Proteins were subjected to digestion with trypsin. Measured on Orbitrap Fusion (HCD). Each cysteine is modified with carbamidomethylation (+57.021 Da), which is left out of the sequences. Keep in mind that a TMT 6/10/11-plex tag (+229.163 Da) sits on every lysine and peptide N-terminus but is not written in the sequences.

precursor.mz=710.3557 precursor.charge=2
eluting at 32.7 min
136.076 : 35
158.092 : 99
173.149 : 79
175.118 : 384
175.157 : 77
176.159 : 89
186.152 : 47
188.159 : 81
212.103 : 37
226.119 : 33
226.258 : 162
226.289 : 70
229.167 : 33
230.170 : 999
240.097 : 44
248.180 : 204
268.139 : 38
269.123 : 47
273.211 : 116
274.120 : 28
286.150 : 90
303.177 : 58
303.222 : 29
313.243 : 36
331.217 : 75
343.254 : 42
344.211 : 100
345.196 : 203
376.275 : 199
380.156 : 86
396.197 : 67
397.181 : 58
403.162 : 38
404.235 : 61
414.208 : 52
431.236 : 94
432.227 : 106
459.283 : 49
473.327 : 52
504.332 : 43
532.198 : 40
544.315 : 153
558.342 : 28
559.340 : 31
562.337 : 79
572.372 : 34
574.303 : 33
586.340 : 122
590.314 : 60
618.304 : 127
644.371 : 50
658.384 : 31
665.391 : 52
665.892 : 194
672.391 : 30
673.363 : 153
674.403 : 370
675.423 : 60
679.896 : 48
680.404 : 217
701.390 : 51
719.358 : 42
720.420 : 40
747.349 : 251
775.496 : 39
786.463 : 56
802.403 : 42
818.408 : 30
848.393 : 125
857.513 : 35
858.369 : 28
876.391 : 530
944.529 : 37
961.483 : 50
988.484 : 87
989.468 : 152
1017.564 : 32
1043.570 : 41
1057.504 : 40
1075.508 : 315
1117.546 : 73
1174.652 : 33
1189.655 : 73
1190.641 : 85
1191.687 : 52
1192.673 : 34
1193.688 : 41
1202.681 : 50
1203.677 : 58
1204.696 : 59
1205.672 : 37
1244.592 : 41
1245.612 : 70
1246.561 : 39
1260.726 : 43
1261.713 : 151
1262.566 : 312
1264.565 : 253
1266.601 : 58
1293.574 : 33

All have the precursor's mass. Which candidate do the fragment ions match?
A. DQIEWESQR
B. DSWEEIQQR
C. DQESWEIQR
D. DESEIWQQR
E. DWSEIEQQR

The answer is B, DSWEEIQQR. b and y ions that find a matching peak: 7 for A, 16 for B, 7 for C, 8 for D and 12 for E.

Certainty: confident, 99%
Fragment matches: cleaved tag 230.170 | b5 876.391 | y1 175.118 | y8 1075.508 | b4 747.349 | b1 345.196 | y4 544.315 | y5 673.363 | b6 989.468 | b3 618.304 | a5 848.393 | b2 432.227 | y1-NH3 158.092 | y3 431.236 | y2-NH3 286.150 | y7 988.484 | b7 1117.546 | b8 1245.612 | a2 404.235 | a3 590.314 | y2 303.177 | y3-NH3 414.208 | a6 961.483 | a4 719.358 | y6 802.403 | y8-H2O 1057.504 | int. SWE 403.162 | b5-H2O 858.369